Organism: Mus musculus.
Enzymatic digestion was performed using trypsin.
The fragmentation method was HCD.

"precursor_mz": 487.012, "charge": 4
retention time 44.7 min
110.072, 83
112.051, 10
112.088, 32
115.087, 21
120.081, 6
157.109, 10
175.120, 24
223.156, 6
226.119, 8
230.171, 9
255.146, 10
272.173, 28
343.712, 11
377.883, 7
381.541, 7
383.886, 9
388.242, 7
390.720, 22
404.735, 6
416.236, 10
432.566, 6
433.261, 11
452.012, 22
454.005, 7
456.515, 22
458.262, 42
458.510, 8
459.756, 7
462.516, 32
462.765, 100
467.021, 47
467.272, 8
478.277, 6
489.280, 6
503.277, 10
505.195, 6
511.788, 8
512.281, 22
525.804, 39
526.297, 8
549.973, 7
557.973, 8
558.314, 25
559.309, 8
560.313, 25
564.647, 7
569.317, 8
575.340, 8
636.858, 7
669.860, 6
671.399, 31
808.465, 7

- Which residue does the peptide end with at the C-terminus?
  R (arginine).

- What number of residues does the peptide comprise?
  Number of residues: 13.

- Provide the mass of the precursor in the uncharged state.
  The value is 1944.019 Da, the product of (m/z − 1.00728) and 4.

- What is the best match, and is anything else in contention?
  {"(tmt)-GERRS(ph)PQHLFRPR": "99%"}

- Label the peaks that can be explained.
  110.072 = imm H | 112.088 = imm R-17 | 120.081 = imm F | 157.109 = y_1-18 | 175.120 = y_1 | 230.171 = whole tag | 255.146 = y_2-17 | 272.173 = y_2 | 388.242 = a_2 | 404.735 = y_6-17^2 | 416.236 = b_2 | 462.516 = precursor-98^4 | 511.788 = b_7-98^2 | 525.804 = y_8^2 | 558.314 = y_4-17 | 560.313 = y_9-98^2 | 575.340 = y_4 | 636.858 = b_9-98^2 | 671.399 = y_5-17 | 808.465 = y_6-17

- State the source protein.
  Adenylate cyclase type 2 (Adcy2, Q80TL1), residues 467 to 479.

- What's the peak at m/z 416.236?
  You are looking at b_2 at m/z 416.236, which corresponds to the first 2 residues (GE), charge 1+.

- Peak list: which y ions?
  y1, y2, y4 and y8.

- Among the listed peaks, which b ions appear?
  b2.